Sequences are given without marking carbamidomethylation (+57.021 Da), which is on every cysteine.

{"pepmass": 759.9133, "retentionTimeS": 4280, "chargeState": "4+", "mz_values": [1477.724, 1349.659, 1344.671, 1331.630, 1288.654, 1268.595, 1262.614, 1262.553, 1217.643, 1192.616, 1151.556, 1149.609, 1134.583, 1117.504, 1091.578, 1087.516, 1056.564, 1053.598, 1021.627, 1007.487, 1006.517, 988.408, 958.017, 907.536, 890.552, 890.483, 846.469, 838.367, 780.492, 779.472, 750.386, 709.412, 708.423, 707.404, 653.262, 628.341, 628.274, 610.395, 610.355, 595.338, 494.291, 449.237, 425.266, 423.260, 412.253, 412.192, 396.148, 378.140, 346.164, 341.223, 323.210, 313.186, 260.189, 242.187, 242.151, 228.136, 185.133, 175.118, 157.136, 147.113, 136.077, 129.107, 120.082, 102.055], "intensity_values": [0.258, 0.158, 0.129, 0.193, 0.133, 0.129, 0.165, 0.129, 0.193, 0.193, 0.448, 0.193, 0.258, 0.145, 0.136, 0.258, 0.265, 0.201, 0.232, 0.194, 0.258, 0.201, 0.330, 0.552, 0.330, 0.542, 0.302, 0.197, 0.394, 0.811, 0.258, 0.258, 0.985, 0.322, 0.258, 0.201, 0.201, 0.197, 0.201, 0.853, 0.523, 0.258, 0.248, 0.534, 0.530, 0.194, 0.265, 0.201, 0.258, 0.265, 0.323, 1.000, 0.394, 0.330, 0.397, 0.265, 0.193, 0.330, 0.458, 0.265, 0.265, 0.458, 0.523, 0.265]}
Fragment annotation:
102.055 → imm E
136.077 → imm Y
147.113 → y1
157.136 → a2
228.136 → QV internal
242.151 → IQ internal
242.187 → y2-18
313.186 → b3
378.140 → EHE-18 internal
396.148 → EHE internal
412.253 → b4
423.260 → y3
449.237 → ITAY internal
494.291 → y4
595.338 → y5
610.355 → PASILQ internal
708.423 → y6
779.472 → y7
890.483 → y8-17
890.552 → b9-18
907.536 → y8
958.017 → b17^2
1021.627 → b10
1056.564 → b19-18^2
1192.616 → y21^2
Best candidate: AIQVIKPASILQEHEEQSQQAITAYLK (prob. 90%)
Chemical formula: C135H222N36O43; Explained intensity: 53%; Backbone bonds with an ion: 12 of 26; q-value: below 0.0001; From protein: Eukaryotic translation initiation factor 3 subunit A (eif3s10, A0A8C2J3D1); Residues: 537-563; Organism: Cyprinus carpio

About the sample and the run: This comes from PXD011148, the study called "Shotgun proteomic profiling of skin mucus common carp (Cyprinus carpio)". The sample is from Cyprinus carpio. The study examines how common carp skin mucus proteins change after exposure to the ciliate parasite Ichthyophthirius multifiliis. Fish were exposed by cohabitation with naturally infected gourami, and their skin mucus was sampled at 1 and 9 days post-exposure, alongside non-exposed controls (3 fish per group). Recorded for this sample: material: skin mucus; treatment: Ichthyophthirius multifiliis exposure by cohabitation; time: 9 days post-exposure; group: exposed 9 days. The digestion used trypsin. The mass spectrometer used for acquisition was TripleTOF 5600.